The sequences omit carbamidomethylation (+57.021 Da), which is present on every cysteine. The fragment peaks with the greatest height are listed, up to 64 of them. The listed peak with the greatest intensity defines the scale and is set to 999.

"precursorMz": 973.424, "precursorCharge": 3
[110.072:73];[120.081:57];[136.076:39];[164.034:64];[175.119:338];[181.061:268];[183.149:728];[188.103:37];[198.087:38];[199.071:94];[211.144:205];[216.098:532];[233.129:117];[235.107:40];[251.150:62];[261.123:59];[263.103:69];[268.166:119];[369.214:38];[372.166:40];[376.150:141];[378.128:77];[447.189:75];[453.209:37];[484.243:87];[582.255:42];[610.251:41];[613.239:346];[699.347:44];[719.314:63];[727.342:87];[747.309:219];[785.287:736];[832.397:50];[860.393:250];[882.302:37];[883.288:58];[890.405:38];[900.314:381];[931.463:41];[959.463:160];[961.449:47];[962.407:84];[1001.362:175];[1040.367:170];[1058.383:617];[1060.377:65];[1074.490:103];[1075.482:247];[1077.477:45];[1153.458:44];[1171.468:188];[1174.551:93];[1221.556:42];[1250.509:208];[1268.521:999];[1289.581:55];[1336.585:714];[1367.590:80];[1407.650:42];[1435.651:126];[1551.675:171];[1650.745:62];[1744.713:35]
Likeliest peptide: SQPYDAYHLVDFDVPIGTN[Deamidated]GDCYDR 99%
Calculated monoisotopic mass: 2917.2501 Da
Matched intensity: 80%
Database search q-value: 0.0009
Precursor neutral mass: 2917.250 Da
What each peak is:
  175.119 y1+
  453.209 y3+
  613.239 y4+
  785.287 y6+
  900.314 y7+
  1001.362 y8+
  1058.383 y9+
  1171.468 y10+
  1268.521 y11+
  1367.590 y12+
  1744.713 y15+
  216.098 b2+
  962.407 b8+
  1075.482 b9+
  1174.551 b10+
  1289.581 b11+
  1551.675 b13+
  1650.745 b14+
  959.463 b17++
  882.302 y7-H2O+
  883.288 y7-NH3+
  1040.367 y9-H2O+
  1153.458 y10-H2O+
  1250.509 y11-H2O+
  198.087 b2-H2O+
  199.071 b2-NH3+
  188.103 a2+
  183.149 int PI-CO
  211.144 int PI
  233.129 int PY-CO
  235.107 int AY
  251.150 int HL
  261.123 int PY
  263.103 int DF
  268.166 int PIG
  369.214 int PIGT
  372.166 int AYH
  376.150 int PYD
  378.128 int DFD
  447.189 int PYDA
  484.243 int PIGTN[Deamidated]
  610.251 int PYDAY
  747.309 int PYDAYH
  110.072 Imm-H
  120.081 Imm-F
  136.076 Imm-Y

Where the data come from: The study's record names Spodoptera frugiperda and Trichoplusia ni. Enzyme: trypsin. Fragments with a clear isotope pattern were recalculated as singly charged ions.